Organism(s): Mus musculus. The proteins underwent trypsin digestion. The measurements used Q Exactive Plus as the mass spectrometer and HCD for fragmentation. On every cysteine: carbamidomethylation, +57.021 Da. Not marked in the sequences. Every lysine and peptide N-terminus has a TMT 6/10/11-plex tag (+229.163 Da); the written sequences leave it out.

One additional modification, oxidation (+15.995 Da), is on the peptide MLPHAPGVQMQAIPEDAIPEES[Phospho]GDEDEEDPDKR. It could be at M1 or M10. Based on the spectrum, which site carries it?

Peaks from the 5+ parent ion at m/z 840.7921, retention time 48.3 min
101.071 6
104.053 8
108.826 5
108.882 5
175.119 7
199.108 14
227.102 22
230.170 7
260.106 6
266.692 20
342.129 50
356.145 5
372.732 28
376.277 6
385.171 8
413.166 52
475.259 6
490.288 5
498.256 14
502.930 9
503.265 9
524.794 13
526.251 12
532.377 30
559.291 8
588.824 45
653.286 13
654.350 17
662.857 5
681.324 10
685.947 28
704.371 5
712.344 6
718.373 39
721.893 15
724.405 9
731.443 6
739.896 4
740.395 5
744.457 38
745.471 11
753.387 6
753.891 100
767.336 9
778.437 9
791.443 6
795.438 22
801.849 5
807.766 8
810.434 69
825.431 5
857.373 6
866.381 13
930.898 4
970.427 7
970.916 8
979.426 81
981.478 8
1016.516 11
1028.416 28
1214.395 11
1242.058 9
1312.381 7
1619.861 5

The fragment evidence, b8 2+ at 524.794, b9 2+ at 588.824 and b5 at 795.438, agrees with M1 but not with M10. So it is M1: M[Oxidation]LPHAPGVQMQAIPEDAIPEES[Phospho]GDEDEEDPDKR.

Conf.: 99%
Peak labels: 101.071 is imm(Q), 104.053 is imm(M), 175.119 is y1, 199.108 is internal PE-CO, 227.102 is internal PE, 230.170 is cleaved tag, 260.106 is internal QM, 266.692 is y2 2+, 342.129 is internal PED, 356.145 is internal PEE, 372.732 is y4 2+, 413.166 is internal PEDA, 475.259 is b7 2+, 490.288 is b2, 524.794 is b8 2+, 526.251 is internal PEDAI, 532.377 is y2, 559.291 is y7 2+, 588.824 is b9 2+, 654.350 is b10 2+, 681.324 is y9 2+, 685.947 is y15 3+, 718.373 is b11 2+, 724.405 is b4, 731.443 is b5-CH4SO, 744.457 is y4, 753.891 is b12 2+, 795.438 is b5, 810.434 is b13 2+, 866.381 is y13-H3PO4 2+, 930.898 is y14-H3PO4 2+, 979.426 is y15-H3PO4 2+, 1016.516 is b17 2+, 1028.416 is y15 2+, 1242.058 is y20-H3PO4 2+, 1619.861 is b13